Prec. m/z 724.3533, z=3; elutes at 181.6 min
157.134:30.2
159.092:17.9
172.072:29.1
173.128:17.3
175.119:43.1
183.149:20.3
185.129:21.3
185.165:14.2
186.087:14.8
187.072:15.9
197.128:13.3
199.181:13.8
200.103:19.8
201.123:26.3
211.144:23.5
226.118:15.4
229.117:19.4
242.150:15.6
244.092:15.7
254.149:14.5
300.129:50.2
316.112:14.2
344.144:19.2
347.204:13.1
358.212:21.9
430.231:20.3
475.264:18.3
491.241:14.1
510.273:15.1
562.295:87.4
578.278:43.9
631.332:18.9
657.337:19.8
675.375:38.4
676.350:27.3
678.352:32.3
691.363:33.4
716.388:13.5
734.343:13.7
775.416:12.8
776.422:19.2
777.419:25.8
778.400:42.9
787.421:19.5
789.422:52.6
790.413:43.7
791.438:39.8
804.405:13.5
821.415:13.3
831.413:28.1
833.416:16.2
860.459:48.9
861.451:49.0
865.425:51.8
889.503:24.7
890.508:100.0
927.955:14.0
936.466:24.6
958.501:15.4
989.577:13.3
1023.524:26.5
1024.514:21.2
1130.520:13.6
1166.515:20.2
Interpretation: [Carbamidomethyl]-GGQPLFFGEGTYANLSQTAR
ID confidence: medium, 70%
Assigned peaks:
157.134:30.2 ?
159.092:17.9 ?
172.072:29.1 b2
173.128:17.3 ?
175.119:43.1 y1
183.149:20.3 ?
185.129:21.3 ?
185.165:14.2 ?
186.087:14.8 ?
187.072:15.9 ?
197.128:13.3 ?
199.181:13.8 ?
200.103:19.8 ?
201.123:26.3 ?
211.144:23.5 ?
226.118:15.4 ?
229.117:19.4 ?
242.150:15.6 ?
244.092:15.7 internal GEG
254.149:14.5 ?
300.129:50.2 b3
316.112:14.2 ?
344.144:19.2 ?
347.204:13.1 y3
358.212:21.9 internal PLF
430.231:20.3 internal LSQT
475.264:18.3 y4
491.241:14.1 ?
510.273:15.1 b5
562.295:87.4 y5
578.278:43.9 ?
631.332:18.9 ?
657.337:19.8 b6
675.375:38.4 y6
676.350:27.3 ?
678.352:32.3 ?
691.363:33.4 ?
716.388:13.5 ?
734.343:13.7 ?
775.416:12.8 ?
776.422:19.2 ?
777.419:25.8 ?
778.400:42.9 ?
787.421:19.5 ?
789.422:52.6 y7
790.413:43.7 ?
791.438:39.8 ?
804.405:13.5 b7
821.415:13.3 ?
831.413:28.1 ?
833.416:16.2 ?
860.459:48.9 y8
861.451:49.0 ?
865.425:51.8 ?
889.503:24.7 ?
890.508:100.0 ?
927.955:14.0 y17-NH3 2+
936.466:24.6 y17 2+
958.501:15.4 ?
989.577:13.3 ?
1023.524:26.5 y9
1024.514:21.2 ?
1130.520:13.6 b11-H2O
1166.515:20.2 ?

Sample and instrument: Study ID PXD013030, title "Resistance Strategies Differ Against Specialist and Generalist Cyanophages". Conditions of this sample: organism: Synechococcus; treatment: cyanophage infection. Protein digestion was performed with trypsin. Spectra were acquired by HCD fragmentation; the instrument was Q Exactive.